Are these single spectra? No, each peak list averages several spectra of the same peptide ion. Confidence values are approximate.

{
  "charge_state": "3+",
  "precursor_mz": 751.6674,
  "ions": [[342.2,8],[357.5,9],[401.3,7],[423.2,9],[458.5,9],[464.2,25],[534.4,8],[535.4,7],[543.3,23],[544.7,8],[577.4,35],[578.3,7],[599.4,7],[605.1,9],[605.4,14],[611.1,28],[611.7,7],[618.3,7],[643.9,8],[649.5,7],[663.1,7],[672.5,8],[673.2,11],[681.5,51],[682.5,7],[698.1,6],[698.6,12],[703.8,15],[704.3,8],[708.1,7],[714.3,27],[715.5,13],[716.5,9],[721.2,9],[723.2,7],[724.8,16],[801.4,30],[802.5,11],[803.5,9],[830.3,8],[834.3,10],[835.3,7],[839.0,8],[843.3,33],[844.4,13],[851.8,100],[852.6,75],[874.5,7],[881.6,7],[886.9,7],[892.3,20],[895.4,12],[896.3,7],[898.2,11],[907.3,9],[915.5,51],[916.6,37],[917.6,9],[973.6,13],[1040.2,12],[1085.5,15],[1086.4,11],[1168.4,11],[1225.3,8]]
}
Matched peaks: [(464.2, "y3"), (577.4, "y4"), (714.3, "y5"), (801.4, "y6"), (401.3, "y6^2"), (915.5, "y7"), (458.5, "y7^2"), (1085.5, "y9"), (543.3, "y9^2"), (681.5, "y11^2"), (851.8, "y14^2"), (611.1, "y15^3"), (973.6, "y16^2"), (649.5, "y16^3"), (703.8, "y17^3"), (423.2, "b4"), (892.3, "b8"), (1168.4, "b10"), (1225.3, "b11"), (839.0, "b15^2"), (895.4, "b16^2"), (1040.2, "b18^2"), (672.5, "y11-H2O^2"), (874.5, "b8-H2O"), (578.3, "y4 13C"), (802.5, "y6 13C"), (916.6, "y7 13C"), (1086.4, "y9 13C")]
First choice: GSYDKPEDFEGLNSHLC(cam)ER
Probability correct: 99%
Also possible: none found
Calculated monoisotopic mass: 2251.9804 Da
Protein's organism: Schizosaccharomyces pombe

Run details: Sample: Schizosaccharomyces pombe. MS2 fragmentation method: CID. Fragment m/z values are accurate only to about 0.5.